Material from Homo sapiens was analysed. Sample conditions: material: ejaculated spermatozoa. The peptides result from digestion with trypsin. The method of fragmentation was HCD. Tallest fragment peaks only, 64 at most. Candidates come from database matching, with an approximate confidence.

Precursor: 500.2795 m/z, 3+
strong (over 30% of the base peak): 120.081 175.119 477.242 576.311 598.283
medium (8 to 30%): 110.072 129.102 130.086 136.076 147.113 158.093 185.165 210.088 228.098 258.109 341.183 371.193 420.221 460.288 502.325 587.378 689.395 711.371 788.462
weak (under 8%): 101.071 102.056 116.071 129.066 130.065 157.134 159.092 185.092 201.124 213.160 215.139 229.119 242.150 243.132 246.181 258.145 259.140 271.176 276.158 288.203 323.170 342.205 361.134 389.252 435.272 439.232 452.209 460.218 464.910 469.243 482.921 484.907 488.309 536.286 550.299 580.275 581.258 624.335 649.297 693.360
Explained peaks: 175.119 y1 +R, 420.221 y4 +GST, 477.242 y5 +G, 576.311 y6 +V, 689.395 y7 +L, 788.462 y8 +V, 228.098 b2 +(+42.01)-GQ, 341.183 b3 +I, 469.243 b4 +Q, 598.283 b5 +E, 711.371 b6 +I, 158.093 y1-NH3, 259.140 y2-NH3, 460.218 y5-NH3, 210.088 b2-H2O, 323.170 b3-H2O, 580.275 b5-H2O, 581.258 b5-NH3, 693.360 b6-H2O, 185.165 int. IV-CO, 213.160 int. IV, 215.139 int. EI-CO, 242.150 int. QI, 243.132 int. EI, 258.109 int. QE, 342.205 int. EIV, 371.193 int. IQE, 101.071 immonium Q, 102.056 immonium E
Candidates:
#1 (+42.01)-GQIQEIVLVGGSTR - 0.99
Mods: acetylation on the N-terminus
Formula: C64H111N19O22
Error: +1.0 ppm
Explained intensity: 62%
Cleavages seen: 10 of 13
Protein's organism: Homo sapiens
Observed mass: 1497.817 Da
Order taken from the database: G1-Q2, G11-T13